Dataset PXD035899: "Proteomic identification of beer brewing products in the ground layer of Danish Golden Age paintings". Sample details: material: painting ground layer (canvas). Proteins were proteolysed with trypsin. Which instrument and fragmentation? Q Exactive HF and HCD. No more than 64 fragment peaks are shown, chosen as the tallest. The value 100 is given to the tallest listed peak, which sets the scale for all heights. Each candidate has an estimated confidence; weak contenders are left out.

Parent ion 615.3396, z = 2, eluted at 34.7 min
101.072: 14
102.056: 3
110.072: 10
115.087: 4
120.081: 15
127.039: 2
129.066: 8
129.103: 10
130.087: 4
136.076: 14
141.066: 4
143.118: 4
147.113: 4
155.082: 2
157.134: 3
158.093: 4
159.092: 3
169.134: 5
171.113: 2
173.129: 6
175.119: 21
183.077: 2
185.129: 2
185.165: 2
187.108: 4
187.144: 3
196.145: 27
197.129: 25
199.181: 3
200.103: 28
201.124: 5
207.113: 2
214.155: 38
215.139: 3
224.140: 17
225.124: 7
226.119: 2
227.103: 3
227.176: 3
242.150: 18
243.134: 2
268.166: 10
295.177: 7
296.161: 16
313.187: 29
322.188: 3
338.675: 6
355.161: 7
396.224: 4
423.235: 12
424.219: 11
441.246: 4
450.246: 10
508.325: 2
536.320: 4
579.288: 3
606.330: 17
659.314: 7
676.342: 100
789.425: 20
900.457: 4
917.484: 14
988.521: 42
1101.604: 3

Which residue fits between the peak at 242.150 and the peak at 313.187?
The observed gap, 71.037, agrees with the residue mass of alanine (A), 71.037.

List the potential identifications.
QLAQIPEQFR
P(correct): 99%

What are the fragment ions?
a1 = 101.072 | imm(E) = 102.056 | imm(F) = 120.081 | int(LA-28) = 157.134 | y1-17 = 158.093 | y1 = 175.119 | int(LA) = 185.129 | int(AQ) = 200.103 | a2 = 214.155 | b2-18 = 224.140 | b2-17 = 225.124 | int(PE) = 227.103 | b2 = 242.150 | b3-18 = 295.177 | b3-17 = 296.161 | b3 = 313.187 | y2 = 322.188 | y5^2 = 338.675 | int(PEQ) = 355.161 | b4-18 = 423.235 | b4-17 = 424.219 | b4 = 441.246 | y3 = 450.246 | b5-18 = 536.320 | y4 = 579.288 | precursor-18^2 = 606.330 | y5-17 = 659.314 | y5 = 676.342 | y6 = 789.425 | y7-17 = 900.457 | y7 = 917.484 | y8 = 988.521 | y9 = 1101.604

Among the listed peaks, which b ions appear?
b2, b3 and b4.

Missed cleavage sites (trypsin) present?
No site was missed.